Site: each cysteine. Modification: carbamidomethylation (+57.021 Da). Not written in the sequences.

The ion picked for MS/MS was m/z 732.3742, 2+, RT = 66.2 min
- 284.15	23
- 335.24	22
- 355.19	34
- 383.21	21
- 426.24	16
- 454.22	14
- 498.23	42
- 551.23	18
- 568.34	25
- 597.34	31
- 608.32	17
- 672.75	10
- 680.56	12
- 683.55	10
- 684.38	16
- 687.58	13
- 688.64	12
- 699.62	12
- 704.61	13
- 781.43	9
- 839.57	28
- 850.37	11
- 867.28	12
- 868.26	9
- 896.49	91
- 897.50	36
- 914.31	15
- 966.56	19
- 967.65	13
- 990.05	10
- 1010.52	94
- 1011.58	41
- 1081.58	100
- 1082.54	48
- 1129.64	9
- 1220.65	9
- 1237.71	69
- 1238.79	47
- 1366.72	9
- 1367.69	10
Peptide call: PEGVANGIEVYSTK
Match confidence: very high, 99%
Modified residues: none
Matched intensity: 85%
Species: Homo sapiens
Termini: one end was not made by the enzyme
Stretches of unproven order: I8-E9, S12-K14
Annotated peaks: y(3) 335.24, y(4) 498.23, y(5) 597.34, y(7) 839.57, y(8) 896.49, y(9) 1010.52, y(10) 1081.58, y(12) 1237.71, y(13) 1366.72, b(3) 284.15, b(4) 383.21, b(5) 454.22, b(6) 568.34, b(10) 966.56, b(11) 1129.64, y(12)-NH3 1220.65, b(6)-NH3 551.23, b(7)-NH3 608.32, b(9)-NH3 850.37, a(4) 355.19, a(5) 426.24, y(8) 13C 897.50, b(10) 13C 967.65, y(9) 13C 1011.58, y(10) 13C 1082.54, y(12) 13C 1238.79

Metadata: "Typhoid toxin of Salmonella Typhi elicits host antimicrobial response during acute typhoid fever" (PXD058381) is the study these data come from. The biological material was derived from Homo sapiens. Experimental condition: material: blood plasma, immunodepleted of 14 abundant proteins. Digestion of the proteins employed trypsin. MS2 spectra: CID, acquired on LTQ Orbitrap Elite. Fragments were measured at unit resolution, so match them within 0.5 m/z.